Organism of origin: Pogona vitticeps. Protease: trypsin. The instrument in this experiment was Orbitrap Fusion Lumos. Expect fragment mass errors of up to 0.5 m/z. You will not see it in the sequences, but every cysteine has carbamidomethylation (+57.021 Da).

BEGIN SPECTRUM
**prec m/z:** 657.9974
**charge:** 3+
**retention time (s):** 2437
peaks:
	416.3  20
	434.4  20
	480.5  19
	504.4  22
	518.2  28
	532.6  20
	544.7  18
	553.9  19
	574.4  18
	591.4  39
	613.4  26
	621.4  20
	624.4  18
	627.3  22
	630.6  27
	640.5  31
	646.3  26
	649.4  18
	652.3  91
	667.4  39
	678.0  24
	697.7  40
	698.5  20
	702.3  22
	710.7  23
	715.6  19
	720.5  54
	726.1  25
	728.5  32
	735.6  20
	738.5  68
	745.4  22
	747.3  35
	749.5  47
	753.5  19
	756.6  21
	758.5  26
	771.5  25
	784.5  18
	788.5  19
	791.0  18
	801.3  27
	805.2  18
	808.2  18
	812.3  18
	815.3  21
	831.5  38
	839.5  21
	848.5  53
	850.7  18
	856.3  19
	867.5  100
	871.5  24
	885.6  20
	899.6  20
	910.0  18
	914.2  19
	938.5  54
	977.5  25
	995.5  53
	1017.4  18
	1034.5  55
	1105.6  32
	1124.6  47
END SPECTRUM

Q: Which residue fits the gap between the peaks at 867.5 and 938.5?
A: The residue mass of alanine (A) is 71.0, which matches the gap of 71.0.

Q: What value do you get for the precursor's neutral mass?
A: 1970.970 Da, obtained as 3 × (m/z − 1.00728).

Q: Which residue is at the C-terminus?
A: Lysine, K.

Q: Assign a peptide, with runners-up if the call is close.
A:
* IRSFYAEAGEQESTKGAK | high

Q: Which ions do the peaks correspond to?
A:
y6: 591.4
y7: 720.5
y8: 848.5
y9: 977.5
y10: 1034.5
y11: 1105.6
b5: 667.4
b6: 738.5
b7: 867.5
b7++: 434.4
b8: 938.5
b9: 995.5
b10: 1124.6
y6-NH3: 574.4
b5-H2O: 649.4
y5 or b4: 504.4
parent-H2O+++: 652.3

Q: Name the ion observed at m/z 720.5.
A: Peak at m/z 720.5, assigned y7: the last 7 residues (ESTKGAK), charge 1+.

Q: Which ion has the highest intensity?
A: The peak at m/z 867.5 is b7: the first 7 residues (IRSFYAE), charge 1+.

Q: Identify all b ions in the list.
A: b5, b6, b7, b8, b9 and b10.